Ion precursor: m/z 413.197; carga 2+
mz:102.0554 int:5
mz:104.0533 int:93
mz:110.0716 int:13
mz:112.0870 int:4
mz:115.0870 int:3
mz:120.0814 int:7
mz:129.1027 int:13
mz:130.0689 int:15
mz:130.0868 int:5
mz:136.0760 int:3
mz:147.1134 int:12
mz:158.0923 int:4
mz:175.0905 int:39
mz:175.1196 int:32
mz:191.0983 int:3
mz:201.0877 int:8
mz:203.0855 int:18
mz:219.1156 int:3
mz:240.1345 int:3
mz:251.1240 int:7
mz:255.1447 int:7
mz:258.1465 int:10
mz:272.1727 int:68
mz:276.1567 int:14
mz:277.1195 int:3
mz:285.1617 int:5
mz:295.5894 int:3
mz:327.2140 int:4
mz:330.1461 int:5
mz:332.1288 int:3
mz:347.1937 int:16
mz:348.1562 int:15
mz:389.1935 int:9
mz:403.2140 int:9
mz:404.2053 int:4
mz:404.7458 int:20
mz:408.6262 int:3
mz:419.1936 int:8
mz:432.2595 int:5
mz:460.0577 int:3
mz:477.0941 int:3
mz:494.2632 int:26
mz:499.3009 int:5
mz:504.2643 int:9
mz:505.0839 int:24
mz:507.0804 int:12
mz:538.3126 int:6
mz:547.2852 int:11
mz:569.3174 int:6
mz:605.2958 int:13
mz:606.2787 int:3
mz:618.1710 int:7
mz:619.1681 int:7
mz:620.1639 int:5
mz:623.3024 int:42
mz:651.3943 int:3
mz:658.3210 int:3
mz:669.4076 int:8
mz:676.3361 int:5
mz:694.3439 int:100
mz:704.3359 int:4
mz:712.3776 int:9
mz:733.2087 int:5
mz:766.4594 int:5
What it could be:
1. MAEFAEK	0.99
Calculated monoisotopic mass: 824.3738 Da | Share of listed intensity explained: 56% | Backbone bonds with an ion: 6 of 6 | Protein match: Dihydroorotate dehydrogenase, electron transfer subunit (pyrK, Q725W0) | Position in protein: 184-190 | Protein's organism: Nitratidesulfovibrio vulgaris | Stretches of unproven order: none
Annotation: y1 147.1134, y2 276.1567, y3 347.1937, y4 494.2632, y5 623.3024, y6 694.3439, b2 203.0855, b3 332.1288, y1-18 129.1027, y1-17 130.0868, y2-18 258.1465, y5-18 605.2958, y5-17 606.2787, y6-18 676.3361, a2 175.0905, internal AE 201.0877, internal FA 219.1156, internal EF 277.1195, internal AEF-18 330.1461, internal AEF 348.1562, internal AEFA 419.1936, E immonium 102.0554, M immonium 104.0533, F immonium 120.0814
Likely co-fragmented peptide: RGLPNLR, charge 2, m/z 413.26; its peaks: y1 175.1196, b3 327.2140, y4 499.3009, b5 538.3126, b6 651.3943, y6 669.4076

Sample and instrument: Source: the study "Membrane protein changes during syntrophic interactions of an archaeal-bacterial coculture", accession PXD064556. Species in the dataset: Nitratidesulfovibrio vulgaris str. Hildenborough and Methanococcus maripaludis S2. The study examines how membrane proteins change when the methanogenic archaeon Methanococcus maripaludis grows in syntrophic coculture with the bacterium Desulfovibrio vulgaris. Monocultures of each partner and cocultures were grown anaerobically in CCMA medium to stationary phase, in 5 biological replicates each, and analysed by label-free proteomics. The sample: material: whole cells; medium: CCMA medium, anaerobic, 37 °C; time: stationary phase. The sample was digested using trypsin. Acquisition details: instrument Orbitrap Exploris 480, fragmentation HCD.